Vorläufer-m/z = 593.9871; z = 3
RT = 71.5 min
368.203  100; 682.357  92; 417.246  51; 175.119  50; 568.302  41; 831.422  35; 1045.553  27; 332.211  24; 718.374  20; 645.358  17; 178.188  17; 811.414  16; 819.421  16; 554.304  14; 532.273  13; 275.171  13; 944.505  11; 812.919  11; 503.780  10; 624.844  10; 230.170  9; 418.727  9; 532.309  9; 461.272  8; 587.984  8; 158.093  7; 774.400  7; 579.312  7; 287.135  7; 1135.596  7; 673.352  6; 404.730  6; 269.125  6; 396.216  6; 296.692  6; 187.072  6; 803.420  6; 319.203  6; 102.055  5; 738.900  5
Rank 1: [+229.1629]-YRADTLGELDLER (prob. 99%)
Molecular formula: C74[13C]4H127N20[15N]O26
Theoretical neutral mass: 1778.9366 Da
Precursor mass error: +1.6 ppm
Share of listed intensity explained: 82%
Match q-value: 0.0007
Observed mass: 1778.939 Da
Stretches of unproven order: Y1-R2, A3-D4
Fragment annotation:
- b4++, 368.20
- b10++, 682.36
- y3, 417.25
- y1, 175.12
- b8++, 568.30
- y7, 831.42
- y9, 1045.55
- b4-NH3, 718.37
- y5, 645.36
- b5-NH3, 819.42
- y4, 532.27
- b2++, 275.17
- y8, 944.51
- b7++, 503.78
- b9++, 624.84
- intact tag, 230.17
- b5++, 418.73
- b2-NH3, 532.31
- precursor-H2O+++, 587.98
- y1-NH3, 158.09
- y6, 774.40
- y2-NH3, 287.14
- b8, 1135.60
- b10-H2O++, 673.35
- AD internal, 187.07
- b12++, 803.42
- imm. E, 102.06
- b11++, 738.90

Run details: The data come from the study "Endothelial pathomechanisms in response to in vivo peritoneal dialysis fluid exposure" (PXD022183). organism=Homo sapiens. The study examines how exposure to conventional glucose-based peritoneal dialysis fluid changes the proteome of peritoneal vascular endothelium. Omental arterioles were micro-dissected from biopsies of children on peritoneal dialysis and of age-matched controls with normal renal function, then compared by TMT multiplexed proteomics; a parallel in vitro endothelial cell model tested dialysis fluid with and without alanyl-glutamine. Proteolytic enzyme: trypsin. The instrument in this experiment was Q Exactive; ions were fragmented by HCD.